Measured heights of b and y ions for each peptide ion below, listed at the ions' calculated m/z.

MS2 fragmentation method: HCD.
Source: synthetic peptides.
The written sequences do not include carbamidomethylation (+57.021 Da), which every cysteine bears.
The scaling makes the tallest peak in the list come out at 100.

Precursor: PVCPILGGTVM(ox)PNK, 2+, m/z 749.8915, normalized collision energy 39
147.113 [15] (y1)
197.128 [100] (b2)
261.156 [25] (y2)
357.159 [64] (b3)
358.208 [91] (y3)
454.212 [9] (b4)
505.244 [20] (y4)
567.296 [7] (b5)
604.312 [4] (y5)
680.380 [4] (b6)
705.360 [2] (y6)
737.401 [2] (b7)
762.381 [4] (y7)
819.403 [18] (y8)
895.471 [2] (b9)
932.487 [10] (y9)
1045.571 [3] (y10)
1142.624 [4] (y11)
1238.627 [3] (b12)

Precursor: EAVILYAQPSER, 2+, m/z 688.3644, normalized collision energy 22
175.119 [3] (y1)
201.087 [27] (b2)
300.155 [70] (b3)
391.194 [2] (y3)
413.239 [55] (b4)
425.706 [2] (y7²⁺)
482.248 [6] (y8²⁺)
488.246 [80] (y4)
526.324 [42] (b5)
538.790 [14] (y9²⁺)
588.325 [8] (y10²⁺)
616.305 [44] (y5)
687.342 [68] (y6)
689.387 [20] (b6)
760.424 [14] (b7)
850.405 [100] (y7)
888.483 [11] (b8)
963.489 [61] (y8)
1076.573 [26] (y9)
1175.642 [2] (y10)

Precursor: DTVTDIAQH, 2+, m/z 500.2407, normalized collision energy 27
156.077 [26] (y1)
217.082 [44] (b2)
284.135 [10] (y2)
316.150 [10] (b3)
342.669 [3] (y6²⁺)
355.172 [25] (y3)
392.203 [8] (y7²⁺)
417.198 [8] (b4)
468.257 [19] (y4)
532.225 [2] (b5)
583.283 [36] (y5)
684.331 [100] (y6)
783.400 [33] (y7)

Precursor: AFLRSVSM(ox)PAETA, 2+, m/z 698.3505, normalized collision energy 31
191.103 [30] (y2)
219.113 [4] (b2)
320.145 [4] (y3)
454.737 [19] (b8²⁺)
488.235 [25] (y5)
488.298 [3] (b4)
503.263 [7] (b9²⁺)
538.781 [11] (b10²⁺)
603.303 [3] (b11²⁺)
635.271 [2] (y6)
653.827 [4] (b12²⁺)
674.398 [11] (b6)
761.430 [13] (b7)
908.466 [100] (b8)
1064.504 [2] (y10)
1076.556 [17] (b10)
1177.588 [5] (y11)
1205.598 [20] (b11)

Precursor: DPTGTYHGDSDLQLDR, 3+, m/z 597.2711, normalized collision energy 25
175.119 [9] (y1)
213.087 [29] (b2)
266.148 [3] (y4²⁺)
290.146 [6] (y2)
314.135 [18] (b3)
322.690 [5] (y5²⁺)
371.156 [2] (b4)
386.667 [3] (b7²⁺)
403.230 [25] (y3)
415.177 [2] (b8²⁺)
472.204 [2] (b5)
472.691 [2] (b9²⁺)
516.207 [4] (b10²⁺)
531.289 [29] (y4)
573.720 [8] (b11²⁺)
578.273 [16] (y10²⁺)
630.262 [4] (b12²⁺)
635.267 [1] (b6)
644.373 [13] (y5)
659.805 [11] (y11²⁺)
694.292 [2] (b13²⁺)
710.329 [12] (y12²⁺)
738.839 [89] (y13²⁺)
759.400 [4] (y6)
772.326 [1] (b7)
789.363 [100] (y14²⁺)
837.890 [4] (y15²⁺)
846.432 [7] (y7)
961.458 [3] (y8)
1018.480 [13] (y9)
1031.406 [1] (b10)
1146.433 [4] (b11)
1155.539 [2] (y10)
1259.517 [2] (b12)

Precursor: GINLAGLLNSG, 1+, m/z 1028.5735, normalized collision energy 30
171.113 [12] (b2)
277.114 [26] (y3)
285.156 [100] (b3)
390.198 [12] (y4)
398.240 [55] (b4)
469.277 [56] (b5)
526.298 [76] (b6)
560.304 [9] (y6)
631.341 [10] (y7)
639.382 [91] (b7)
752.466 [24] (b8)

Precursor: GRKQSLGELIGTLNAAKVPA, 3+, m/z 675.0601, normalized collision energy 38
187.108 [100] (y2)
214.130 [2] (b2)
286.176 [5] (y3)
335.703 [3] (b6²⁺)
342.225 [2] (b3)
414.271 [3] (y4)
428.735 [14] (b8²⁺)
470.283 [4] (b4)
471.274 [29] (y10²⁺)
485.277 [24] (b9²⁺)
527.816 [7] (y11²⁺)
541.819 [4] (b10²⁺)
557.315 [6] (b5)
570.330 [3] (b11²⁺)
620.854 [6] (b12²⁺)
670.399 [9] (b6)
727.421 [8] (b7)
734.418 [6] (b14²⁺)
769.936 [7] (b15²⁺)
783.472 [2] (y8)
805.455 [3] (b16²⁺)
856.464 [26] (b8)
919.036 [4] (b18²⁺)
941.541 [11] (y10)
969.548 [16] (b9)
1054.625 [8] (y11)
1082.632 [8] (b10)
1139.653 [4] (b11)

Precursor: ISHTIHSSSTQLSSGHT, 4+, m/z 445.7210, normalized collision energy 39
120.066 [17] (y1)
129.066 [19] (y2²⁺)
201.123 [26] (b2)
244.609 [4] (y5²⁺)
257.124 [67] (y2)
314.146 [45] (y3)
338.182 [22] (b3)
345.190 [42] (b6²⁺)
388.706 [33] (b7²⁺)
401.178 [66] (y4)
410.190 [11] (y12³⁺)
432.222 [28] (b8²⁺)
439.230 [38] (b4)
475.738 [13] (b9²⁺)
488.210 [100] (y5)
526.262 [12] (b10²⁺)
552.314 [14] (b5)
601.294 [18] (y6)
689.373 [16] (b6)
776.405 [4] (b7)
863.437 [5] (b8)

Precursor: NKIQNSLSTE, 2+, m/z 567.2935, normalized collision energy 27
148.060 [64] (y1)
243.145 [28] (b2)
249.108 [100] (y2)
299.669 [2] (b5²⁺)
336.140 [34] (y3)
343.185 [16] (b6²⁺)
356.229 [24] (b3)
399.727 [4] (b7²⁺)
449.224 [5] (y4)
484.288 [27] (b4)
493.767 [1] (b9²⁺)
536.256 [5] (y5)
598.331 [14] (b5)
650.299 [13] (y6)
685.363 [26] (b6)
778.358 [7] (y7)
798.447 [69] (b7)
885.479 [48] (b8)
891.442 [10] (y8)
986.527 [19] (b9)
1019.537 [2] (y9)

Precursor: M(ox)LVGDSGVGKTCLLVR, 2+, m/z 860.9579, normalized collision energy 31
175.119 [31] (y1)
261.127 [67] (b2)
274.187 [12] (y2)
360.195 [62] (b3)
387.271 [12] (y3)
417.217 [2] (b4)
473.779 [4] (y8²⁺)
500.355 [4] (y4)
532.244 [8] (b5)
551.824 [6] (y10²⁺)
595.340 [25] (y11²⁺)
619.276 [2] (b6)
652.853 [8] (y12²⁺)
660.386 [15] (y5)
676.297 [4] (b7)
681.364 [31] (y13²⁺)
730.898 [48] (y14²⁺)
761.434 [38] (y6)
787.440 [10] (y15²⁺)
889.529 [15] (y7)
946.550 [85] (y8)
1045.619 [19] (y9)
1102.640 [31] (y10)
1189.672 [56] (y11)
1304.699 [19] (y12)
1361.721 [100] (y13)
1460.789 [35] (y14)

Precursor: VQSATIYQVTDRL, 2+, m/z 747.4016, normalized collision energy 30
132.102 [2] (y1)
228.134 [67] (b2)
288.203 [21] (y2)
315.166 [19] (b3)
386.203 [5] (b4)
403.230 [5] (y3)
487.251 [5] (b5)
504.278 [22] (y4)
600.335 [2] (b6)
603.346 [19] (y5)
731.405 [24] (y6)
763.398 [3] (b7)
894.468 [76] (y7)
990.525 [4] (b9)
1007.552 [28] (y8)
1091.573 [1] (b10)
1108.600 [43] (y9)
1179.637 [21] (y10)
1266.669 [100] (y11)
1394.727 [1] (y12)

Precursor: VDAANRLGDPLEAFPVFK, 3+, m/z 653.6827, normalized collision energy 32
147.113 [22] (y1)
197.128 [21] (y3²⁺)
215.103 [53] (b2)
245.655 [4] (y4²⁺)
286.140 [23] (b3)
294.181 [49] (y2)
314.164 [7] (b6²⁺)
456.730 [14] (b9²⁺)
490.302 [100] (y4)
505.257 [9] (b10²⁺)
524.297 [21] (y9²⁺)
561.799 [5] (b11²⁺)
627.321 [26] (b6)
637.371 [27] (y5)
708.408 [39] (y6)
744.914 [5] (y13²⁺)
797.426 [8] (b8)
801.936 [9] (y14²⁺)
837.451 [98] (y7)
872.973 [63] (y16²⁺)
912.453 [88] (b9)
930.486 [54] (y17²⁺)
950.535 [18] (y8)
1009.506 [10] (b10)
1047.587 [33] (y9)
1122.590 [8] (b11)
1219.636 [4] (y11)
1566.791 [4] (b15)

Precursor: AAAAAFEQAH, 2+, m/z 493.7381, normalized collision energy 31
143.081 [97] (b2)
156.077 [50] (y1)
214.119 [100] (b3)
227.114 [26] (y2)
285.156 [42] (b4)
316.145 [9] (y5²⁺)
351.664 [7] (y6²⁺)
355.172 [15] (y3)
356.193 [10] (b5)
387.182 [4] (y7²⁺)
422.701 [2] (y8²⁺)
484.215 [31] (y4)
503.261 [2] (b6)
631.283 [67] (y5)
702.321 [79] (y6)
773.358 [42] (y7)
844.395 [34] (y8)
915.432 [2] (y9)